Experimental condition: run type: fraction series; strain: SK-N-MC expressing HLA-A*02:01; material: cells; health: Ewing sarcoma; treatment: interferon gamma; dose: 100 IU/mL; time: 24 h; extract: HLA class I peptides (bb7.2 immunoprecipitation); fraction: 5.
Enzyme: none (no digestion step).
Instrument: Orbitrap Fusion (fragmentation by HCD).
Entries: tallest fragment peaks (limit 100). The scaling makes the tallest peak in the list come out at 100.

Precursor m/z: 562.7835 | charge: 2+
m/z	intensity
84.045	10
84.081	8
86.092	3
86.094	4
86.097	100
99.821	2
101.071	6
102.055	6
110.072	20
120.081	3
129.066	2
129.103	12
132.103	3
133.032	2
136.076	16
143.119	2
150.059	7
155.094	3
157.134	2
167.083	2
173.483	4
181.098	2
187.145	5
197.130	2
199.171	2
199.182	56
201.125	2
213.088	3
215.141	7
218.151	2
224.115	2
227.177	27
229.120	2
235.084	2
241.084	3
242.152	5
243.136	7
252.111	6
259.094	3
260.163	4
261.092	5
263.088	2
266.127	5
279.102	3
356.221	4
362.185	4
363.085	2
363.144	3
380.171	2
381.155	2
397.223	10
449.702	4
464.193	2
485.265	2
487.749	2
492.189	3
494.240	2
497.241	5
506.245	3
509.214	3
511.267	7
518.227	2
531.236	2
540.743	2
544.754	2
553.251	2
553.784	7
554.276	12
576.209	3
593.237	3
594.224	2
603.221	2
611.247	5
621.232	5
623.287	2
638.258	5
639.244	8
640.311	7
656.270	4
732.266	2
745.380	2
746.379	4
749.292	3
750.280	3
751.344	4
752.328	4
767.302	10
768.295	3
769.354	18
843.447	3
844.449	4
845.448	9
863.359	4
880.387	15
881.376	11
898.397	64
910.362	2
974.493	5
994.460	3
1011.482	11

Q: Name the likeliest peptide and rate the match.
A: LLEEENHQL - 0.99

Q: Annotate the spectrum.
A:
immonium E-H2O	84.045
immonium L/I	86.097
immonium Q	101.071
immonium E	102.055
immonium H	110.072
y1	132.103
a2	199.182
NH-CO internal	224.115
b2	227.177
EE-H2O internal	241.084
y2-H2O	242.152
y2-NH3	243.136
NH internal	252.111
EE internal	259.094
y2	260.163
HQ internal	266.127
b3	356.221
ENH-H2O internal	363.144
NHQ internal	380.171
ENH internal	381.155
y3	397.223
y7²⁺	449.702
b4	485.265
y4-NH3	494.240
b8²⁺	497.241
y8²⁺	506.245
ENHQ internal	509.214
y4	511.267
parent-H2O²⁺	553.784
parent-NH3²⁺	554.276
y5-NH3	623.287
y5	640.311
y6-H2O	751.344
y6-NH3	752.328
y6	769.354
y7-H2O	880.387
y7-NH3	881.376
y7	898.397
y8-NH3	994.460
y8	1011.482